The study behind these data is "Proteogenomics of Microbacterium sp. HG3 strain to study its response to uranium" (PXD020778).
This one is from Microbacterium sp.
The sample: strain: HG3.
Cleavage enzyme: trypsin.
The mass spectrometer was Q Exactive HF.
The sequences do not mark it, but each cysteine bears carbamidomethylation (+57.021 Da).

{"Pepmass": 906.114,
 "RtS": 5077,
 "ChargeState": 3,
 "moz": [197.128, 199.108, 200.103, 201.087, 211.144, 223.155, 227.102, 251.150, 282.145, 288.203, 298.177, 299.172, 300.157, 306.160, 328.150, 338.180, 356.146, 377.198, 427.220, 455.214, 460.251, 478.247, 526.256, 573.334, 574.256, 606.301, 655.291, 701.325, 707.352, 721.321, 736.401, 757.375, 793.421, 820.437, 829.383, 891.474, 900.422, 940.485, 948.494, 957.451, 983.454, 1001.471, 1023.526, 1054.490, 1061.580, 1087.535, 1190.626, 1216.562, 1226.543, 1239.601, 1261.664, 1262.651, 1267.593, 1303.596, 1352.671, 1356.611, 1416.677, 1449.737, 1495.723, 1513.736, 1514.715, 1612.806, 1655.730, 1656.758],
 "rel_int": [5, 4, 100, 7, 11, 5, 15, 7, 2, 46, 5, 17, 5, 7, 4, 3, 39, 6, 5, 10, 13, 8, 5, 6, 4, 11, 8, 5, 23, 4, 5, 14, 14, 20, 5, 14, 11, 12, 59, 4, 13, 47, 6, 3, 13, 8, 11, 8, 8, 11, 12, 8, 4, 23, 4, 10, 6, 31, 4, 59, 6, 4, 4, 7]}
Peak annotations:
y2 306.160
y3 377.198
y4 478.247
y5 606.301
y6 707.352
y7 820.437
y8 891.474
y9 948.494
y10 1061.580
y11 1190.626
y12 1261.664
b2 251.150
b6 701.325
b7 829.383
b8 900.422
b9 1001.471
b12 1356.611
b9-H2O 983.454
a2 223.155
internal EVA-H2O 282.145
internal EVA 300.157
internal TPE 328.150
internal PEE 356.146
internal PEEV 455.214
internal PEEVAE 655.291
Candidate: HIATYDQATPEEVAEIGALTQTAMR [confident]
PTMs: none
Calculated mass: 2715.3174 Da
Share of listed intensity explained: 41%
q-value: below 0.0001
Order not shown by the fragments: H1-I2, A3-D6, P10-E12, M24-R25
Apparently also in the isolation window: AQVPLSEM(+15.99)FGYIGDLR [z=2] - b2 200.103, y2 288.203, b3 299.172, y4 460.251, y5 573.334, y6 736.401, y7 793.421, y8 940.485, y10 1216.562, y11 1303.596, y12 1416.677, y13 1513.736, y14 1612.806